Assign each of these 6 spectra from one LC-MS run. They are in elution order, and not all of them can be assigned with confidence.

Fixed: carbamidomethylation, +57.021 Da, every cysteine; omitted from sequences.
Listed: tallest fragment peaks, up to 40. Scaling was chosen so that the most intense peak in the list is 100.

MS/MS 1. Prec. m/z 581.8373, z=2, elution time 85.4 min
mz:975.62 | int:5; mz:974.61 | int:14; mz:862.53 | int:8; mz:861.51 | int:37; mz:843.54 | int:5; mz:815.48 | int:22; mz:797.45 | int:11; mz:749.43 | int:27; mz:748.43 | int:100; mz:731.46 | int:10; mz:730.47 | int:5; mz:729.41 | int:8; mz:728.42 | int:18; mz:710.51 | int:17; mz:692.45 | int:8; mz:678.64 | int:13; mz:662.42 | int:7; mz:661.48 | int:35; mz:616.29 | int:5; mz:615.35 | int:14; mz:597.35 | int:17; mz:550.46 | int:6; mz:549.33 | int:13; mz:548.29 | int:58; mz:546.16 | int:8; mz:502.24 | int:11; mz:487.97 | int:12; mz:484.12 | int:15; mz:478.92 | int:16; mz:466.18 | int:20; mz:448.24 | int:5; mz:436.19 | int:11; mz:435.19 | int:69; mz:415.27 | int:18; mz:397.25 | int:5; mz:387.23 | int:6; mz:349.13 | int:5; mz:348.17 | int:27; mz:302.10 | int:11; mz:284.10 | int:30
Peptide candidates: {"STLLSLISNSK": "99%"}
Calculated monoisotopic mass: 1161.6605 Da
Bond coverage: 7 of 10
Order not fixed by the main ion series: S1-T2, N9-K11
What each peak is:
mz:975.62 | int:5 | assignment:y9+ isotope; mz:974.61 | int:14 | assignment:y9+; mz:862.53 | int:8 | assignment:y8+ isotope; mz:861.51 | int:37 | assignment:y8+; mz:843.54 | int:5 | assignment:y8-H2O+; mz:815.48 | int:22 | assignment:b8+; mz:797.45 | int:11 | assignment:b8-H2O+; mz:749.43 | int:27 | assignment:y7+ isotope; mz:748.43 | int:100 | assignment:y7+; mz:731.46 | int:10 | assignment:y7-NH3+; mz:730.47 | int:5 | assignment:none; mz:729.41 | int:8 | assignment:b7+ isotope; mz:728.42 | int:18 | assignment:b7+; mz:710.51 | int:17 | assignment:b7-H2O+; mz:692.45 | int:8 | assignment:none; mz:678.64 | int:13 | assignment:none; mz:662.42 | int:7 | assignment:y6+ isotope; mz:661.48 | int:35 | assignment:y6+; mz:616.29 | int:5 | assignment:b6+ isotope; mz:615.35 | int:14 | assignment:b6+; mz:597.35 | int:17 | assignment:b6-H2O+; mz:550.46 | int:6 | assignment:none; mz:549.33 | int:13 | assignment:y5+ isotope; mz:548.29 | int:58 | assignment:y5+; mz:546.16 | int:8 | assignment:none; mz:502.24 | int:11 | assignment:b5+; mz:487.97 | int:12 | assignment:y9++; mz:484.12 | int:15 | assignment:none; mz:478.92 | int:16 | assignment:y9-H2O++; mz:466.18 | int:20 | assignment:none; mz:448.24 | int:5 | assignment:none; mz:436.19 | int:11 | assignment:y4+ isotope; mz:435.19 | int:69 | assignment:y4+; mz:415.27 | int:18 | assignment:b4+; mz:397.25 | int:5 | assignment:b4-H2O+; mz:387.23 | int:6 | assignment:a4+; mz:349.13 | int:5 | assignment:none; mz:348.17 | int:27 | assignment:y3+; mz:302.10 | int:11 | assignment:b3+; mz:284.10 | int:30 | assignment:b3-H2O+

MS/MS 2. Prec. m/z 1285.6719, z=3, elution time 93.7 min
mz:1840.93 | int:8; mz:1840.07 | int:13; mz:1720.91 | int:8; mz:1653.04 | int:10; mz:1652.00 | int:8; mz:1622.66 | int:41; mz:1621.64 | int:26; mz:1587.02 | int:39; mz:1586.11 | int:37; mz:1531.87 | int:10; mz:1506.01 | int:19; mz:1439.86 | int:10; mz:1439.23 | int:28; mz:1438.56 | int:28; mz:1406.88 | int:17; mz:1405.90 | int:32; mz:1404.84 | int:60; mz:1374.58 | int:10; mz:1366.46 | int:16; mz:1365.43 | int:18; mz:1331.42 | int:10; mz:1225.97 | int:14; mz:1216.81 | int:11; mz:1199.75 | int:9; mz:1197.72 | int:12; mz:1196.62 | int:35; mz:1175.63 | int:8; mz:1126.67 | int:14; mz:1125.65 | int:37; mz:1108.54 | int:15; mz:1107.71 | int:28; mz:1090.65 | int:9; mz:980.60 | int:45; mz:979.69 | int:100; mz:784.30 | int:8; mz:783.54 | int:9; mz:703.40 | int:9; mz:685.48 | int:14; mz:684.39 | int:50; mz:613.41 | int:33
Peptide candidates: {"TGIANSHLM[Oxidation]AIAPTGSISYLSSCTPSLQPVVAPVEIR selected as M+1": "50%", "TGIAN[Deamidated]SHLM[Oxidation]AIAPTGSISYLSSCTPSLQPVVAPVEIR": "40%"}
A deamidated peptide is hard to tell from a heavier isotope of the unmodified one.
What each peak is for the leading candidate:
mz:1840.93 | int:8 | assignment:y17+ isotope; mz:1840.07 | int:13 | assignment:y17+; mz:1720.91 | int:8 | assignment:b18-H2O+; mz:1653.04 | int:10 | assignment:b17+ isotope; mz:1652.00 | int:8 | assignment:b17+; mz:1622.66 | int:41 | assignment:none; mz:1621.64 | int:26 | assignment:b32++; mz:1587.02 | int:39 | assignment:none; mz:1586.11 | int:37 | assignment:b31++; mz:1531.87 | int:10 | assignment:none; mz:1506.01 | int:19 | assignment:y14+; mz:1439.86 | int:10 | assignment:none; mz:1439.23 | int:28 | assignment:none; mz:1438.56 | int:28 | assignment:b28++; mz:1406.88 | int:17 | assignment:none; mz:1405.90 | int:32 | assignment:y13+ isotope; mz:1404.84 | int:60 | assignment:y13+; mz:1374.58 | int:10 | assignment:b27++; mz:1366.46 | int:16 | assignment:none; mz:1365.43 | int:18 | assignment:y26++ or b27-H2O++; mz:1331.42 | int:10 | assignment:none; mz:1225.97 | int:14 | assignment:b24++; mz:1216.81 | int:11 | assignment:b24-H2O++; mz:1199.75 | int:9 | assignment:none; mz:1197.72 | int:12 | assignment:b12+ isotope; mz:1196.62 | int:35 | assignment:b12+; mz:1175.63 | int:8 | assignment:none; mz:1126.67 | int:14 | assignment:b11+ isotope; mz:1125.65 | int:37 | assignment:b11+; mz:1108.54 | int:15 | assignment:y10+ isotope; mz:1107.71 | int:28 | assignment:y10+; mz:1090.65 | int:9 | assignment:y10-NH3+; mz:980.60 | int:45 | assignment:y9+ isotope; mz:979.69 | int:100 | assignment:y9+; mz:784.30 | int:8 | assignment:none; mz:783.54 | int:9 | assignment:y7+; mz:703.40 | int:9 | assignment:none; mz:685.48 | int:14 | assignment:y6+ isotope; mz:684.39 | int:50 | assignment:y6+; mz:613.41 | int:33 | assignment:y5+

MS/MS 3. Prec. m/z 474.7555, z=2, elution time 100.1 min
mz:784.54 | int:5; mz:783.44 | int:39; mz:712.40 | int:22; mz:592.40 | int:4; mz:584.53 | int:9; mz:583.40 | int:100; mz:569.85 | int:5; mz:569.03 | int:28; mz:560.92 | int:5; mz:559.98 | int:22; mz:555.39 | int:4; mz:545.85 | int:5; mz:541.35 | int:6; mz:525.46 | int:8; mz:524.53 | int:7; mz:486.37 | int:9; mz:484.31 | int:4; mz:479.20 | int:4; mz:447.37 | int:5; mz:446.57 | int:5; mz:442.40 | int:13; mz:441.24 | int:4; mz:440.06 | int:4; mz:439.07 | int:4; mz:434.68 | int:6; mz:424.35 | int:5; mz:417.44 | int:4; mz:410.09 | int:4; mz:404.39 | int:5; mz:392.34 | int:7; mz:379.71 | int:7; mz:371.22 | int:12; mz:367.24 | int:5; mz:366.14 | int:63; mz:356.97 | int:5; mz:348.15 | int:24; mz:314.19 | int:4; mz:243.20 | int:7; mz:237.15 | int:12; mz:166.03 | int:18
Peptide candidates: {"AAVDLIEAF": "99%"}
Calculated monoisotopic mass: 947.4964 Da
Bond coverage: 5 of 8
Termini: one end was not made by the enzyme
Order not fixed by the main ion series: A1-D4
What each peak is:
mz:784.54 | int:5 | assignment:b8+ isotope; mz:783.44 | int:39 | assignment:b8+; mz:712.40 | int:22 | assignment:b7+; mz:592.40 | int:4 | assignment:y5+; mz:584.53 | int:9 | assignment:b6+ isotope; mz:583.40 | int:100 | assignment:b6+; mz:569.85 | int:5 | assignment:none; mz:569.03 | int:28 | assignment:none; mz:560.92 | int:5 | assignment:none; mz:559.98 | int:22 | assignment:none; mz:555.39 | int:4 | assignment:a6+; mz:545.85 | int:5 | assignment:none; mz:541.35 | int:6 | assignment:none; mz:525.46 | int:8 | assignment:none; mz:524.53 | int:7 | assignment:none; mz:486.37 | int:9 | assignment:none; mz:484.31 | int:4 | assignment:none; mz:479.20 | int:4 | assignment:y4+; mz:447.37 | int:5 | assignment:none; mz:446.57 | int:5 | assignment:none; mz:442.40 | int:13 | assignment:none; mz:441.24 | int:4 | assignment:none; mz:440.06 | int:4 | assignment:none; mz:439.07 | int:4 | assignment:none; mz:434.68 | int:6 | assignment:none; mz:424.35 | int:5 | assignment:none; mz:417.44 | int:4 | assignment:none; mz:410.09 | int:4 | assignment:none; mz:404.39 | int:5 | assignment:none; mz:392.34 | int:7 | assignment:none; mz:379.71 | int:7 | assignment:none; mz:371.22 | int:12 | assignment:none; mz:367.24 | int:5 | assignment:y3+ isotope; mz:366.14 | int:63 | assignment:y3+; mz:356.97 | int:5 | assignment:none; mz:348.15 | int:24 | assignment:y3-H2O+; mz:314.19 | int:4 | assignment:none; mz:243.20 | int:7 | assignment:none; mz:237.15 | int:12 | assignment:y2+; mz:166.03 | int:18 | assignment:y1+

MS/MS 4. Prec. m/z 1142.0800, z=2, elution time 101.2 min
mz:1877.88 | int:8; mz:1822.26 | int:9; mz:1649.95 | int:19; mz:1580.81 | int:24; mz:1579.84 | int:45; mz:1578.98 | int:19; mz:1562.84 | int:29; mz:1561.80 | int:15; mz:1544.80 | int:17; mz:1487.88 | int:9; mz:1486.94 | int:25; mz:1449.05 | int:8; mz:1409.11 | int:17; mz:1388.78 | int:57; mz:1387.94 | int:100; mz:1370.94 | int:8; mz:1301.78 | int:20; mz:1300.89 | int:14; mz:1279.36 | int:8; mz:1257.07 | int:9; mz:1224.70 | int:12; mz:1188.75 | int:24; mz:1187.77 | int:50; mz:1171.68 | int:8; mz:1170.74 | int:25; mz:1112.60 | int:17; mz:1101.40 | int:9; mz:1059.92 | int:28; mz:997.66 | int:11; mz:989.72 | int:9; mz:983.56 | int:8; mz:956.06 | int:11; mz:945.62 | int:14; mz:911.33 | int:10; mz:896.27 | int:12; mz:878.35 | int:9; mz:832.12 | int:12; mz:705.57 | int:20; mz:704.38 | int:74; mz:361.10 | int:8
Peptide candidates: {"DSSTN[Deamidated]QYVSIQNQIPSLFLK": "65%", "DSSTNQ[Deamidated]YVSIQNQIPSLFLK": "25%"}
The peaks do not settle the modification site.
What each peak is for the leading candidate:
mz:1877.88 | int:8 | assignment:none; mz:1822.26 | int:9 | assignment:none; mz:1649.95 | int:19 | assignment:y14+; mz:1580.81 | int:24 | assignment:b14+ isotope; mz:1579.84 | int:45 | assignment:b14+; mz:1578.98 | int:19 | assignment:none; mz:1562.84 | int:29 | assignment:b14-NH3+; mz:1561.80 | int:15 | assignment:b14-H2O+; mz:1544.80 | int:17 | assignment:none; mz:1487.88 | int:9 | assignment:y13+ isotope; mz:1486.94 | int:25 | assignment:y13+; mz:1449.05 | int:8 | assignment:none; mz:1409.11 | int:17 | assignment:none; mz:1388.78 | int:57 | assignment:y12+ isotope; mz:1387.94 | int:100 | assignment:y12+; mz:1370.94 | int:8 | assignment:y12-NH3+; mz:1301.78 | int:20 | assignment:none; mz:1300.89 | int:14 | assignment:y11+; mz:1279.36 | int:8 | assignment:none; mz:1257.07 | int:9 | assignment:none; mz:1224.70 | int:12 | assignment:b11+; mz:1188.75 | int:24 | assignment:y10+ isotope; mz:1187.77 | int:50 | assignment:y10+; mz:1171.68 | int:8 | assignment:y10-NH3+ isotope; mz:1170.74 | int:25 | assignment:y10-NH3+; mz:1112.60 | int:17 | assignment:none; mz:1101.40 | int:9 | assignment:none; mz:1059.92 | int:28 | assignment:y9+; mz:997.66 | int:11 | assignment:y17++; mz:989.72 | int:9 | assignment:none; mz:983.56 | int:8 | assignment:b9+; mz:956.06 | int:11 | assignment:none; mz:945.62 | int:14 | assignment:y8+; mz:911.33 | int:10 | assignment:none; mz:896.27 | int:12 | assignment:b8+; mz:878.35 | int:9 | assignment:b8-H2O+; mz:832.12 | int:12 | assignment:none; mz:705.57 | int:20 | assignment:y6+ isotope; mz:704.38 | int:74 | assignment:y6+; mz:361.10 | int:8 | assignment:none

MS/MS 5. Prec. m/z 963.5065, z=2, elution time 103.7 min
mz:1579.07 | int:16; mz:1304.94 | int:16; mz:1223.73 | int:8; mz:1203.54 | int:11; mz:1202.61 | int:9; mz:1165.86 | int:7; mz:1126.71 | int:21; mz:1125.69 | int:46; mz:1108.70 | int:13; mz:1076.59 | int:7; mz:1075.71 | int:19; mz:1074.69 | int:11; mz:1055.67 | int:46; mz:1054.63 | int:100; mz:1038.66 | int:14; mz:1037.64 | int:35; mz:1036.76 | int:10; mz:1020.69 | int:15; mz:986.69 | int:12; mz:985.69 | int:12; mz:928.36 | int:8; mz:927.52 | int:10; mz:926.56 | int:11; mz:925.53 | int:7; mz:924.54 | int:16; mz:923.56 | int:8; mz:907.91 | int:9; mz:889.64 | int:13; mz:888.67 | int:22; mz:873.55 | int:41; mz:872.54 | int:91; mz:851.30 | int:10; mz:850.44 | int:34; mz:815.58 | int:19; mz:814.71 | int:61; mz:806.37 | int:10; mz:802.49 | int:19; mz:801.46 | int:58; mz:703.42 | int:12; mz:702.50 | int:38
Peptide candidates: {"LIAPNITQWWPN[Deamidated]ISGSK": "70%"}
What each peak is:
mz:1579.07 | int:16 | assignment:none; mz:1304.94 | int:16 | assignment:y11+; mz:1223.73 | int:8 | assignment:b10+; mz:1203.54 | int:11 | assignment:y10+; mz:1202.61 | int:9 | assignment:none; mz:1165.86 | int:7 | assignment:none; mz:1126.71 | int:21 | assignment:none; mz:1125.69 | int:46 | assignment:none; mz:1108.70 | int:13 | assignment:none; mz:1076.59 | int:7 | assignment:y9+ isotope; mz:1075.71 | int:19 | assignment:y9+; mz:1074.69 | int:11 | assignment:none; mz:1055.67 | int:46 | assignment:none; mz:1054.63 | int:100 | assignment:none; mz:1038.66 | int:14 | assignment:b9+ isotope; mz:1037.64 | int:35 | assignment:b9+; mz:1036.76 | int:10 | assignment:none; mz:1020.69 | int:15 | assignment:b9-NH3+; mz:986.69 | int:12 | assignment:none; mz:985.69 | int:12 | assignment:none; mz:928.36 | int:8 | assignment:none; mz:927.52 | int:10 | assignment:none; mz:926.56 | int:11 | assignment:none; mz:925.53 | int:7 | assignment:none; mz:924.54 | int:16 | assignment:none; mz:923.56 | int:8 | assignment:none; mz:907.91 | int:9 | assignment:none; mz:889.64 | int:13 | assignment:none; mz:888.67 | int:22 | assignment:none; mz:873.55 | int:41 | assignment:none; mz:872.54 | int:91 | assignment:none; mz:851.30 | int:10 | assignment:none; mz:850.44 | int:34 | assignment:y15++; mz:815.58 | int:19 | assignment:none; mz:814.71 | int:61 | assignment:none; mz:806.37 | int:10 | assignment:none; mz:802.49 | int:19 | assignment:none; mz:801.46 | int:58 | assignment:none; mz:703.42 | int:12 | assignment:none; mz:702.50 | int:38 | assignment:none

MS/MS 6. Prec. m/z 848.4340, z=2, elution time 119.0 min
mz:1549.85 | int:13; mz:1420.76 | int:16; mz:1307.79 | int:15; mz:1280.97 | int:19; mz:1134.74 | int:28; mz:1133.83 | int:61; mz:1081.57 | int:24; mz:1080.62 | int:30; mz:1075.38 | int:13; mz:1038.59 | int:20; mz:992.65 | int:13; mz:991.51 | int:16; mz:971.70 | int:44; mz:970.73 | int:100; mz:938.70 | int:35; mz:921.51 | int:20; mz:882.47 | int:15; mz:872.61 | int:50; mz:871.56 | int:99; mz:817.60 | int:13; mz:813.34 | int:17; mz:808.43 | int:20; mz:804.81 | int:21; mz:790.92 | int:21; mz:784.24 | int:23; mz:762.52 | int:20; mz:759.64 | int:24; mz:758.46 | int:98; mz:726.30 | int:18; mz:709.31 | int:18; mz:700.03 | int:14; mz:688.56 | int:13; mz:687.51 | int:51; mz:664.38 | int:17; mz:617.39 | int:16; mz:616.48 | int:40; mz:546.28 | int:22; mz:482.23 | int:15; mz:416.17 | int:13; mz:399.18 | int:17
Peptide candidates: {"N[Deamidated]GENFYVLAANLLEK": "90%", "NGEN[Deamidated]FYVLAANLLEK": "5%"}
The peaks do not settle the modification site.
Calculated monoisotopic mass: 1694.8516 Da
Bond coverage: 12 of 14
Order not fixed by the main ion series: E3-N4, N11-L12
What each peak is for the leading candidate:
mz:1549.85 | int:13 | assignment:b14+; mz:1420.76 | int:16 | assignment:b13+; mz:1307.79 | int:15 | assignment:b12+; mz:1280.97 | int:19 | assignment:y11+; mz:1134.74 | int:28 | assignment:y10+ isotope; mz:1133.83 | int:61 | assignment:y10+; mz:1081.57 | int:24 | assignment:b10+ isotope; mz:1080.62 | int:30 | assignment:b10+; mz:1075.38 | int:13 | assignment:none; mz:1038.59 | int:20 | assignment:none; mz:992.65 | int:13 | assignment:none; mz:991.51 | int:16 | assignment:b9-H2O+; mz:971.70 | int:44 | assignment:y9+ isotope; mz:970.73 | int:100 | assignment:y9+; mz:938.70 | int:35 | assignment:b8+; mz:921.51 | int:20 | assignment:b8-NH3+; mz:882.47 | int:15 | assignment:none; mz:872.61 | int:50 | assignment:y8+ isotope; mz:871.56 | int:99 | assignment:y8+; mz:817.60 | int:13 | assignment:none; mz:813.34 | int:17 | assignment:none; mz:808.43 | int:20 | assignment:b7-NH3+; mz:804.81 | int:21 | assignment:none; mz:790.92 | int:21 | assignment:y14++; mz:784.24 | int:23 | assignment:none; mz:762.52 | int:20 | assignment:y13++; mz:759.64 | int:24 | assignment:y7+ isotope; mz:758.46 | int:98 | assignment:y7+; mz:726.30 | int:18 | assignment:b6+; mz:709.31 | int:18 | assignment:b6-NH3+; mz:700.03 | int:14 | assignment:none; mz:688.56 | int:13 | assignment:y6+ isotope; mz:687.51 | int:51 | assignment:y6+; mz:664.38 | int:17 | assignment:none; mz:617.39 | int:16 | assignment:y5+ isotope; mz:616.48 | int:40 | assignment:y5+; mz:546.28 | int:22 | assignment:b5-NH3+; mz:482.23 | int:15 | assignment:none; mz:416.17 | int:13 | assignment:b4+; mz:399.18 | int:17 | assignment:b4-NH3+

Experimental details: Organisms in this study: Mesomycoplasma hyopneumoniae 232 and Mycoplasma feriruminatoris. Washed cell pellets lysed in urea or SDS (FASP) buffer, reduced, alkylated, digested with Lys-C then trypsin, C18 desalted; nanoLC C18 120 min gradient on LTQ-Orbitrap Velos Pro, positive DDA top-20 CID. Sample conditions: strain: 232; material: cells; medium: Hayflick medium without glucose with 0.5% sodium pyruvate; time: 48 h growth. Protease used: trypsin. Spectra were acquired by CID fragmentation; the instrument was LTQ Orbitrap Velos. MS2 resolution: low (0.5 m/z tolerance).